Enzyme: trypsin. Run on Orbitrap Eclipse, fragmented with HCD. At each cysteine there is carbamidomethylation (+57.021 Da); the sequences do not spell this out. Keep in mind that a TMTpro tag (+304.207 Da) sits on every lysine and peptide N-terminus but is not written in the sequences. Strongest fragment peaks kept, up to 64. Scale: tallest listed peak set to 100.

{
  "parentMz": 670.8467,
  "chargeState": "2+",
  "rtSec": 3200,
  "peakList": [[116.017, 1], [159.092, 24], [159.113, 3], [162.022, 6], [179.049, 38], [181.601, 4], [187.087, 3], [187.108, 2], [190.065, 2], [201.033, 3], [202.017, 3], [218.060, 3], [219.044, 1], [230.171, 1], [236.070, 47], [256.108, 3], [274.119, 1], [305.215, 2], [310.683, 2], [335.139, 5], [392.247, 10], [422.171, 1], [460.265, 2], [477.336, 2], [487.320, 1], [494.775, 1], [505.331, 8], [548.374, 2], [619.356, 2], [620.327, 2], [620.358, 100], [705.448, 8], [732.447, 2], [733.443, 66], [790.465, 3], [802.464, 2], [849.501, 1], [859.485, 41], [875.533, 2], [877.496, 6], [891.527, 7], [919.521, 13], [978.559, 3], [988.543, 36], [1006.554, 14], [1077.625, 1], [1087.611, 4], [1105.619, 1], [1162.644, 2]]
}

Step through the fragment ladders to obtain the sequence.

In neutral form, the 2+ precursor at m/z 670.8467 has a mass of 1339.679 Da.

y series, C-terminal end first, starting from the mass of water plus a proton (19.018):
y1 179.049: +160.031 = C(+57.02)
y2 236.070: +57.021 = G
y3 335.139: +99.069 = V
y4 422.171: +87.032 = S
Whole peptide (MH+) minus the last y ion: 918.52 = a gap that this step does not resolve

Series: b; read from: N-terminus; start: a proton (1.007):
b1 392.247: +391.240 = S with the terminal +304.21
b2 505.331: +113.084 = L/I
b3 620.358: +115.027 = D
b4 733.443: +113.085 = L/I
b5 919.521: +186.078 = W
b6 1006.554: +87.033 = S
b7 1105.619: +99.065 = V
b8 1162.644: +57.025 = G
How far from the last b ion to MH+ minus water? 160.03 = C(+57.02)

Record: peptide SIDIWSVGC, matched; mass 1339.677 Da, calculated. The ladders do not distinguish L from I.

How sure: 0.99
Interpreted peaks:
imm W	159.092
internal SV-CO	159.113
y1	179.049
internal SV	187.108
y2-H2O	218.060
y2	236.070
internal WS-H2O	256.108
internal WS	274.119
cleaved tag	305.215
y3	335.139
b1	392.247
y4	422.171
a2	477.336
b2-H2O	487.320
b2	505.331
b3	620.358
a4	705.448
b4	733.443
a5	891.527
b5	919.521
a6	978.559
b6-H2O	988.543
b6	1006.554
a7	1077.625
b7-H2O	1087.611
b7	1105.619
b8	1162.644